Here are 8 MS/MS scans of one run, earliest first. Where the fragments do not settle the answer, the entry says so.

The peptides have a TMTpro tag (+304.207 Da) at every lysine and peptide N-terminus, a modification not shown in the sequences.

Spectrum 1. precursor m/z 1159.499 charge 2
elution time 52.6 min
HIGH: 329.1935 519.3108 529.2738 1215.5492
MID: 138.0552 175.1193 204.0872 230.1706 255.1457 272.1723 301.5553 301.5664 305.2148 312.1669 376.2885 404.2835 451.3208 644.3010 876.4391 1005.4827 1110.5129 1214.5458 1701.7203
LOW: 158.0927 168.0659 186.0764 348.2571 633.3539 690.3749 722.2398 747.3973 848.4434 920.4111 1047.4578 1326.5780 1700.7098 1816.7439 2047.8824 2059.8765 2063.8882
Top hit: VDGGGGEEPAGS[+79.9663]FEDAEGPR with an M+1 precursor
Est. probability: 0.99
Formula: C87[13C]7H143N24[15N]2O40P
Organism: Mus musculus
Order not shown by the fragments: P9-S12, F13-E14, A16-E17
Peak annotations:
y1-NH3 158.09
y1 175.12
y2-NH3 255.15
y2 272.17
whole tag 305.21
y3-NH3 312.17
y3 329.19
a1 376.29
b1 404.28
b2 519.31
y5 529.27
b4 633.35
y6 644.30
b5 690.37
b6 747.40
a7 848.44
b7 876.44
y8 920.41
b8 1005.48
y12-H3PO4 1214.55
y12-H3PO4 13C 1215.55
y18-H3PO4 1700.71
y18-H3PO4 13C 1701.72

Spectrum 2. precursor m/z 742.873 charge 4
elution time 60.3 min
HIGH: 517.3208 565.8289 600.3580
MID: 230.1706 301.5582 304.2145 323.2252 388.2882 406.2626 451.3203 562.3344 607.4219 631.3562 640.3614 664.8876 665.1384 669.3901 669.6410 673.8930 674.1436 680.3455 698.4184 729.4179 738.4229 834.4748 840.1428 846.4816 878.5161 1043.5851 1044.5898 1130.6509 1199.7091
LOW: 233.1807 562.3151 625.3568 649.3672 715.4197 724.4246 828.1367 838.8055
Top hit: TSS[+79.9663]KESS[+79.9663]PVPS[+79.9663]PTLDRK
Est. probability: 0.40
Alternative assignments: TS[+79.9663]SKESS[+79.9663]PVPS[+79.9663]PTLDRK, 0.30; TSS[+79.9663]KES[+79.9663]SPVPS[+79.9663]PTLDRK, 0.05; another sequence or form, 0.25
Peak annotations (top candidate):
y2++ 304.21
b1 406.26
y1 451.32
y6++ 517.32
b3-H3PO4 562.32
b5-H3PO4++ 562.33
y8-H3PO4++ 600.36
y2 607.42
y10-H3PO4++ 698.42
y8-H3PO4 1199.71

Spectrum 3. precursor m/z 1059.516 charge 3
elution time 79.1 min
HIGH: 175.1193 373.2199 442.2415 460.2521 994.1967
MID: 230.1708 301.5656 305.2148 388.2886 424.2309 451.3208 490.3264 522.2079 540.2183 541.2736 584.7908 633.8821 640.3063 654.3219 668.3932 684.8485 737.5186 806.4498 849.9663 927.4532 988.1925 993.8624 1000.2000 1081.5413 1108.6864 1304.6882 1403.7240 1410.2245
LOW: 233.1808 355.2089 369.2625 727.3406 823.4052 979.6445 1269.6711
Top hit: KLEESAS[+79.9663]FESLSPSSRPDS[+79.9663]PTR with an M+1 precursor
Est. probability: 0.80
Alternative assignments: KLEES[+79.9663]ASFESLSPSSRPDS[+79.9663]PTR with an M+1 precursor, 0.15
Organism: Mus musculus
Peak annotations (top candidate):
y1 175.12
whole tag 305.21
y3-H2O 355.21
b1++ 369.26
y3 373.22
y4-H3PO4 442.24
b3++ 490.33
y4-H2O 522.21
y4 540.22
y10-H3PO4++ 541.27
y11-H3PO4++ 584.79
b6++ 633.88
int PSSRPD 640.31
y6-H3PO4 654.32
b7-H3PO4++ 668.39
y13-H3PO4++ 684.85
b1 737.52
b9-H3PO4++ 806.45
b10-H3PO4++ 849.97
b3 979.64
y10-H3PO4 1081.54
b4 1108.69
b18-H3PO4++ 1269.67

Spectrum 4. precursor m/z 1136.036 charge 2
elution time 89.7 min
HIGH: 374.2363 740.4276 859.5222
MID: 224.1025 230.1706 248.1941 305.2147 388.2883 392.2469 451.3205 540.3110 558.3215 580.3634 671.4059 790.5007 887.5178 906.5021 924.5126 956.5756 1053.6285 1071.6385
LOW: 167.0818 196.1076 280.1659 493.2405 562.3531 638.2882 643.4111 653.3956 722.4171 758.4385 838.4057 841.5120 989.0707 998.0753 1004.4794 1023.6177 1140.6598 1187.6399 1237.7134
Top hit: S[+79.9663]PSLS[+79.9663]PS[+79.9663]PPSPIEK
Est. probability: 0.40
Alternative assignments: S[+79.9663]PSLS[+79.9663]PSPPS[+79.9663]PIEK, 0.30; SPS[+79.9663]LS[+79.9663]PSPPS[+79.9663]PIEK, 0.15; SPS[+79.9663]LS[+79.9663]PS[+79.9663]PPSPIEK, 0.10
Organism: Mus musculus
Peak annotations (top candidate):
whole tag 305.21
y1 451.32
b3-H3PO4 558.32
y2-H2O 562.35
y2 580.36
b3-H2O 638.29
b4-H3PO4 671.41
y4 790.50
b5-H3PO4 838.41
y5-H2O 859.52
y6-H2O 956.58
y7-H2O 1053.63
y7 1071.64
y8-H3PO4 1140.66
y9-H3PO4 1237.71

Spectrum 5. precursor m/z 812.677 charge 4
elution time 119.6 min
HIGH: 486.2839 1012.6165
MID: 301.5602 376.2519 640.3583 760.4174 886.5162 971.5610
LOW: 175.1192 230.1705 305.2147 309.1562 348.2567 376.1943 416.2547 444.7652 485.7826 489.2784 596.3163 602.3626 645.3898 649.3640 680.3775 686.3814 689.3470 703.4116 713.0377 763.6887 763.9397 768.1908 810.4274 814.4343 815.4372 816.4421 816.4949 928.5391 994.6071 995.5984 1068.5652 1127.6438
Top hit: APTTRGT[+79.9663]PQT[+79.9663]PKDDPVLTLLSNR with an M+1 precursor
Est. probability: 0.98
Formula: C122[13C]14H232N34[15N]4O48P2
Organism: Mus musculus
Order not shown by the fragments: P2-R5, T7-T10, P11-D13, P15-V16, S21-N22
Peak annotations:
y1 175.12
whole tag 305.21
a1 348.26
y3 376.19
b1 376.25
b5++ 416.25
b6++ 444.77
b7-H3PO4++ 486.28
y4 489.28
y5 602.36
int PKD 645.39
y6-NH3 686.38
b10-H3PO4++ 689.35
y6 703.41
int PKDD 760.42
y7 816.49
y13++ 886.52
b7-H3PO4 971.56
y9-H2O 994.61
y9-NH3 995.60
y9 1012.62
y10 1127.64

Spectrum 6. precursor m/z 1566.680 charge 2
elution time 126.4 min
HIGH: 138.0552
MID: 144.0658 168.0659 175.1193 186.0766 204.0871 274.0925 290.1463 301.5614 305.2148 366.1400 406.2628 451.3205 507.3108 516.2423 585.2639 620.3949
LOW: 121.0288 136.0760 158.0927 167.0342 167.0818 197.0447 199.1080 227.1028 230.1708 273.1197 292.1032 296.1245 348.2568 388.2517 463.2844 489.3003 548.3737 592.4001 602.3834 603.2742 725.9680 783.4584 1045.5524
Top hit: TTLYFDEEPELEMESLTDS[+79.9663]PEDR with an M+2 precursor
Est. probability: 0.70
Alternative assignments: TTLYFDEEPELEMES[+79.9663]LTDSPEDR with an M+2 precursor, 0.10; TTLYFDEEPELEMESLT[+79.9663]DSPEDR with an M+2 precursor, 0.05
Organism: Mus musculus
Peak annotations (top candidate):
Y immonium 136.08
y1-NH3 158.09
y1 175.12
y2-NH3 273.12
y2 290.15
whole tag 305.21
b1 406.26
b2-H2O 489.30
b2 507.31
y4 516.24
y5-H3PO4 585.26
a3 592.40
b3-H2O 602.38
b3 620.39
b4 783.46
b6 1045.55

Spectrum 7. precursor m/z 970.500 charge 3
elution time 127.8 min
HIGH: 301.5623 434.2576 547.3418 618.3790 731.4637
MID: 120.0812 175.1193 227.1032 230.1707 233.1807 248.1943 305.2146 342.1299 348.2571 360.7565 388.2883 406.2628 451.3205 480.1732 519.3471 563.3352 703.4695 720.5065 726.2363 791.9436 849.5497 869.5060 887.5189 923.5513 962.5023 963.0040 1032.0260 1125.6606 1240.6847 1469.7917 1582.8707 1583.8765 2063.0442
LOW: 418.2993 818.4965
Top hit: ELALSS[+79.9663]PEDLTQDFEELKR with an M+1 precursor
Est. probability: 0.98
Formula: C112[13C]14H205N26[15N]4O45P
Organism: Mus musculus
Order not shown by the fragments: P7-D9, T11-Q12, F14-E15, L17-K18
Peak annotations:
F immonium 120.08
y1 175.12
int PE 227.10
whole tag 305.21
int PED 342.13
y3++ 360.76
a1 406.26
b1 434.26
a2 519.35
b2 547.34
y6++ 563.34
b3 618.38
a4 703.47
y3 720.51
b4 731.46
y10++ 791.94
b5 818.50
y4 849.55
b6-H3PO4 887.52
y13++ 962.50
y13++ 13C 963.00
y6 1125.66
y7 1240.68
y9 1469.79
y10 1582.87
y10 13C 1583.88

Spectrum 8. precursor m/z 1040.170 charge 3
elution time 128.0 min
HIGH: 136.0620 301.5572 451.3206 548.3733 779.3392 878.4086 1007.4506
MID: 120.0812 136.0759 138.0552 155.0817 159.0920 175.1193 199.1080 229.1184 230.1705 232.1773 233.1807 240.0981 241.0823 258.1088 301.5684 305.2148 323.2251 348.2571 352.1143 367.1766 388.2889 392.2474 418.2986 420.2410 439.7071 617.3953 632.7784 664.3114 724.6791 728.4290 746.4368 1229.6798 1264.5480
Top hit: DEDDVEQELANLDPTWVES[+79.9663]PK with an M+1 precursor
Est. probability: 0.99
Formula: C120[13C]14H208N27[15N]4O51P
Organism: Mus musculus
Order not shown by the fragments: E2-D3, Q7-E8, L9-S19
Peak annotations:
W immonium 159.09
int PT 199.11
int VE 229.12
int EQ-H2O 240.10
int EQ 258.11
whole tag 305.21
a1 392.25
b1 420.24
y1 451.32
y2 548.37
y3-H3PO4 617.40
b3 664.31
y4-H3PO4 746.44
b4 779.34
b5 878.41
b6 1007.45
y8-H3PO4 1229.68
b8 1264.55

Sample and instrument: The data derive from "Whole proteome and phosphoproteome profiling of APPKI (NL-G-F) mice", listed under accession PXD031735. Sample organism: Mus musculus. Experimental condition: material: brain. Digestion protease: trypsin. How were the spectra acquired? On Q Exactive HF, using HCD.